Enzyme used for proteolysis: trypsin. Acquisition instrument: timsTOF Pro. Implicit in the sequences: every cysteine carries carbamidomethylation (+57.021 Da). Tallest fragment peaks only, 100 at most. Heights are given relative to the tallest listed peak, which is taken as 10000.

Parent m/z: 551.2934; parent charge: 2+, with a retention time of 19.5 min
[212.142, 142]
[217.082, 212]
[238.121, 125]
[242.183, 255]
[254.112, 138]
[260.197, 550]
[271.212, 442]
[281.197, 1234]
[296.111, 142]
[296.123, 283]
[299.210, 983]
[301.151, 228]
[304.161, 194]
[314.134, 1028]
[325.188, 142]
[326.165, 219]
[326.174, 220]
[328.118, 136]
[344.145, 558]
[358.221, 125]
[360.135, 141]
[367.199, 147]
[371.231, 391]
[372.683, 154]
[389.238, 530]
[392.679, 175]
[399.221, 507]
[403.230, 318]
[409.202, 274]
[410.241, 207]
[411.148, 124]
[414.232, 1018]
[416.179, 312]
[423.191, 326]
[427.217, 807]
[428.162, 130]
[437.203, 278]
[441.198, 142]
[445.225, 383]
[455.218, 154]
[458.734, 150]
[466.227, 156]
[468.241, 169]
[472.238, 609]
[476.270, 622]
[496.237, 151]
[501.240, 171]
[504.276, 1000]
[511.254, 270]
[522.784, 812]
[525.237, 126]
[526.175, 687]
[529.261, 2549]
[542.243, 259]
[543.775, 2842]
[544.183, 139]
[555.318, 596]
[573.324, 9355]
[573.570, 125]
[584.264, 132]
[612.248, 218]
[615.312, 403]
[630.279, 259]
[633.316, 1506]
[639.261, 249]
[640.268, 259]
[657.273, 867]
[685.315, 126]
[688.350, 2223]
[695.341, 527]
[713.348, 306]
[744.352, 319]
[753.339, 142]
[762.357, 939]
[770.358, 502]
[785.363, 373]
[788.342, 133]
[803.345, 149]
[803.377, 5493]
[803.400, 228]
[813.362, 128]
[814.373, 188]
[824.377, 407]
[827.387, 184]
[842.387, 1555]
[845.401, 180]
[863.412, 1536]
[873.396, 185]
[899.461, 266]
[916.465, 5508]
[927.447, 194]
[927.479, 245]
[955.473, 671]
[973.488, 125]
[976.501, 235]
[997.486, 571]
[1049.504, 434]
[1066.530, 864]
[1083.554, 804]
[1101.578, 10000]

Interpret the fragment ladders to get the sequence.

Charge 2+ and m/z 551.2934 put the neutral mass of the precursor at 1100.572 Da.

y ions in order from the C-terminus, measured from water plus a proton (19.018):
y2 260.197: +241.179 = possibly K + L/I
y3 389.238: +129.041 = E
y4 476.270: +87.032 = S
y5 573.324: +97.054 = P
y6 688.350: +115.026 = D
y7 803.377: +115.027 = D
y8 916.465: +113.088 = L/I
Gap between the last y ion and the whole peptide (MH+): 185.11 = possibly G + K

b ions in order from the N-terminus, measured from a proton (1.007):
b? 299.210: +298.203 = a gap, left open
b? 414.232: +115.022 = D
b? 529.261: +115.029 = D
b? 713.348: +184.087 = possibly P + S
b? 842.387: +129.039 = E
b? 955.473: +113.086 = L/I
Interval from the last b ion to the full peptide (MH+ less H2O): 128.10 = K

Partial sequence: {185.11}LDDPSELK. Each L may be isoleucine.

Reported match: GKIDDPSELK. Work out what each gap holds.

Gap 185.11 -> GK (185.116)
Calculated mass 1100.571 Da; observed 1100.572 Da.

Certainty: confident
Labelled peaks: 260.197 y2 | 389.238 y3 | 476.270 y4 | 573.324 y5 | 688.350 y6 | 803.377 y7 | 916.465 y8 | 458.734 y8(2+) | 522.784 y9(2+) | 299.210 b3 | 414.232 b4 | 529.261 b5 | 713.348 b7 | 842.387 b8 | 955.473 b9 | 371.231 y3-H2O | 555.318 y5-H2O | 785.363 y7-H2O | 281.197 b3-H2O | 511.254 b5-H2O | 695.341 b7-H2O | 824.377 b8-H2O | 271.212 a3 | 927.479 a9 | 1101.578 p | 217.082 internal SE | 296.123 internal PSE-H2O | 314.134 internal PSE | 344.145 internal IDD | 427.217 internal PSEL | 441.198 internal IDDP | 472.238 internal KIDD